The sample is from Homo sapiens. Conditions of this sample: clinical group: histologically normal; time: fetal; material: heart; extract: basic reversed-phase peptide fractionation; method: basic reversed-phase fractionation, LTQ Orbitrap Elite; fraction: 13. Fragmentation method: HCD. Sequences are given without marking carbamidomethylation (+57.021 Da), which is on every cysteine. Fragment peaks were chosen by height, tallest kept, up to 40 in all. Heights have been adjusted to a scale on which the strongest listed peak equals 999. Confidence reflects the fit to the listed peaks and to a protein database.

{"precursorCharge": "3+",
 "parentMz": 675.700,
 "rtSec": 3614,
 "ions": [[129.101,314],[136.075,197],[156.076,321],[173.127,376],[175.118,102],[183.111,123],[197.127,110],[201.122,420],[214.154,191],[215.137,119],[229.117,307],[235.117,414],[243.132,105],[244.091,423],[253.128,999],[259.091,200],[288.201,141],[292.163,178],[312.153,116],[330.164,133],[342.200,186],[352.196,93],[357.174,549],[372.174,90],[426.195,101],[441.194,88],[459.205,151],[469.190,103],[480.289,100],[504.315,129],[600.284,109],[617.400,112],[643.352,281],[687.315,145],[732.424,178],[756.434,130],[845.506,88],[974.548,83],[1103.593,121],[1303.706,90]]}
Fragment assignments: {"156.076": "y1", "253.128": "y2", "352.196": "y3", "480.289": "y4", "643.352": "y5", "756.434": "y6", "229.117": "b2", "357.174": "b3", "235.117": "y2-H2O", "201.122": "a2", "197.127": "internal-VP", "215.137": "internal-IE-CO", "243.132": "internal-IE", "244.091": "internal-DQ", "259.091": "internal-EE", "292.163": "internal-YK", "312.153": "internal-SIE-H2O", "330.164": "internal-SIE", "342.200": "internal-LDI", "372.174": "internal-IEE", "459.205": "internal-SIEE", "504.315": "internal-IYKV", "136.075": "imm. Y"}
Potential peptides:
  IDQISIEELDIIYKVPH - very high, 99%
PTMs: none | Formula: C93H149N21O29 | Explained intensity: 70% | Cleavages seen: 8 of 16 | Measured neutral mass: 2024.078 Da